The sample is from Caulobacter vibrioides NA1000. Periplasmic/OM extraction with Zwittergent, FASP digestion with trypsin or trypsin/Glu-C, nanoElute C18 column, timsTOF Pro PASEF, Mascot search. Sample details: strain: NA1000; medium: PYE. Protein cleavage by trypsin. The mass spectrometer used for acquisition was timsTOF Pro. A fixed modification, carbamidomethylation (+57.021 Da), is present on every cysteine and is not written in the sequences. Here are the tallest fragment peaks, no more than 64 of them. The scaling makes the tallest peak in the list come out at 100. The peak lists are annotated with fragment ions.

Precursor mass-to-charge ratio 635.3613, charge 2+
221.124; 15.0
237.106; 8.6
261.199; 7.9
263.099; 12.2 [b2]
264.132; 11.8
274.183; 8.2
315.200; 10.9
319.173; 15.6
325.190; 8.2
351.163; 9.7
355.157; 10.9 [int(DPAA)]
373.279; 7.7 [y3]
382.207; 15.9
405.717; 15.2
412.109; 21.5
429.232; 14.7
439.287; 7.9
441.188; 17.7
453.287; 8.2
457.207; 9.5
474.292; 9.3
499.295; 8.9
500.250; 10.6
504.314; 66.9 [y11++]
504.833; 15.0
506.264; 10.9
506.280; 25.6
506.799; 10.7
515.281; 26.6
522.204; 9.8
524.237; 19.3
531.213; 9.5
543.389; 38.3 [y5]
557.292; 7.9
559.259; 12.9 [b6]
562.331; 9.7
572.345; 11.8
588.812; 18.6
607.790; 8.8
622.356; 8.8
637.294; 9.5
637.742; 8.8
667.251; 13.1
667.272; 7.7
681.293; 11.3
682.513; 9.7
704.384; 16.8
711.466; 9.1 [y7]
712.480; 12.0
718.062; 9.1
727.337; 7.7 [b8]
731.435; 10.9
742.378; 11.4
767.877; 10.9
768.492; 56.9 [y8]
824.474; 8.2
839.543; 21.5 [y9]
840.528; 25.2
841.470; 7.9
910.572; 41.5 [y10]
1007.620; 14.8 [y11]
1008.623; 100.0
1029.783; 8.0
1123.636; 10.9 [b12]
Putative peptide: FDPAAGPAVAIIK
ID confidence: 0.99
Competing matches: -
Calculated monoisotopic mass: 1268.7129 Da
Share of listed intensity explained: 31%
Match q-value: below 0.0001
Neutral mass: 1268.708 Da
Peptide ends: one end was not made by the enzyme